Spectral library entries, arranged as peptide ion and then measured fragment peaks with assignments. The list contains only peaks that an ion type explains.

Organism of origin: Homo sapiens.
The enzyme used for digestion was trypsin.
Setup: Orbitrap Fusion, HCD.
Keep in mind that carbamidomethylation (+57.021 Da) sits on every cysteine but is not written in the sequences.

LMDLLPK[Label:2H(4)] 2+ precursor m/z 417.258
133.127;0.10 y1-H2O
151.137;0.11 y1
201.124;0.07 internal DL-CO
217.137;0.30 a2
229.119;0.10 internal DL
230.180;0.16 y2-H2O
245.130;0.04 b2
247.074;0.10 internal MD
248.190;1.00 y2
332.162;0.03 a3
342.201;0.03 internal DLL
360.159;0.28 b3
361.276;0.10 y3
474.360;0.06 y4
589.384;0.19 y5
720.425;0.15 y6
ID confidence: very strong, 99%